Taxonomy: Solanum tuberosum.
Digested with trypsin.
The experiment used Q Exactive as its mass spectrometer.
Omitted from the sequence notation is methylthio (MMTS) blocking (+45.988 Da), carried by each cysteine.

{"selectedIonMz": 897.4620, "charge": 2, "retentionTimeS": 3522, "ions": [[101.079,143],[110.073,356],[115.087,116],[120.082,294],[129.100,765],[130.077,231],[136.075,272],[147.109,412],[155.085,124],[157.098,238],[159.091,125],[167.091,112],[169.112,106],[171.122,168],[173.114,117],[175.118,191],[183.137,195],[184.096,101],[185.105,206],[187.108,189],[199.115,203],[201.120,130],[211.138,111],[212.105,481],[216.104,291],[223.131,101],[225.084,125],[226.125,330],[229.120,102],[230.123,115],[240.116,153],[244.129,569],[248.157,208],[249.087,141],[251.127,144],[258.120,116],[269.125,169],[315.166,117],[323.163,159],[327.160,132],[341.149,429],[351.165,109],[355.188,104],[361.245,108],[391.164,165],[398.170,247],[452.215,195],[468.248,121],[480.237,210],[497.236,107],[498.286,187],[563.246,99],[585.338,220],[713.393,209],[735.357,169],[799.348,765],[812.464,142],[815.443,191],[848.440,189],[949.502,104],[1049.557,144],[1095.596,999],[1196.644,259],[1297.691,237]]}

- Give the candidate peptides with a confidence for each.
  VGPNETTPWVQSHITK
Match probability: 0.99
Other possibilities: n/a

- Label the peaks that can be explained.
  1095.596 = y9, 129.100 = a2, 110.073 = immonium H, 1196.644 = y10, 398.170 = internal-GPNE, 157.098 = b2, 1297.691 = y11, 585.338 = y5, 713.393 = y6, 735.357 = internal-PWVQSH, 269.125 = internal-GPN, 812.464 = y7, 159.091 = immonium W, 315.166 = internal-VQS, 351.165 = b4-NH3, 361.245 = y3, 497.236 = b5

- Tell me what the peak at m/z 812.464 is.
  Assignment for m/z 812.464: y7, i.e. the last 7 residues (VQSHITK), charge 1+.

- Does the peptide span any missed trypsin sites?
  None.

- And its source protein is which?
  glutathione transferase (KY290_004200, A0ABQ7WV14), residues 129 to 144 (shared; other genes: 1).